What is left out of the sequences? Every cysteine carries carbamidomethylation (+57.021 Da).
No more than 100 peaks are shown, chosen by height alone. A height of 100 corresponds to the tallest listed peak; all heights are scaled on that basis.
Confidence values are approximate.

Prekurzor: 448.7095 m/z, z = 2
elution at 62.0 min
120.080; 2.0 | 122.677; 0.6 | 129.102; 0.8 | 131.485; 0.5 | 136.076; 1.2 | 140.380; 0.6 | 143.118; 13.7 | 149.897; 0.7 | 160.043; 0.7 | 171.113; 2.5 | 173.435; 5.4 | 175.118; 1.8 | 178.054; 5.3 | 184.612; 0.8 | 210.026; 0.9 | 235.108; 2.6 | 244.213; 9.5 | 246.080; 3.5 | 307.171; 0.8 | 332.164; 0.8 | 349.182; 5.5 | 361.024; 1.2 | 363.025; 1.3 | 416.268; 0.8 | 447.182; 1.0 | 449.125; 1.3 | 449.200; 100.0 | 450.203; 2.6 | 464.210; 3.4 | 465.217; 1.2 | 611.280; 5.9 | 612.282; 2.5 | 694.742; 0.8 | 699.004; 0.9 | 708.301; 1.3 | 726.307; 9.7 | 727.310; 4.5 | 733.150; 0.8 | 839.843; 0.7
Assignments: 143.118 [a(2)], 726.307 [y(6)], 611.280 [y(5)], 349.182 [y(3)], 727.310 [y(6) isotope], 464.210 [y(4)], 612.282 [y(5) isotope], 171.113 [b(2)], 120.080 [Imm-F], 175.118 [y(1)], 708.301 [y(6)-H2O], 465.217 [y(4) isotope]
Possible peptides:
1. GLDFDSSR (prob. 99%)
Elemental formula: C37H57N11O15 | Matched intensity: 27% | Backbone bonds with an ion: 5 of 7 | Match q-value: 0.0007 | Protein: Centrosome and spindle pole associated protein 1 (Cspp1, B2RX88) | Observed mass: 895.404 Da | Stretches of unproven order: G1-L2

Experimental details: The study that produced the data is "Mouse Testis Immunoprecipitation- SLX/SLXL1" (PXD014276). The origin of the sample is Mus musculus. Experimental condition: material: testis lysate; treatment: SLX/SLXL1 antibody immunoprecipitation. Cleavage enzyme: trypsin. Fragmentation | HCD.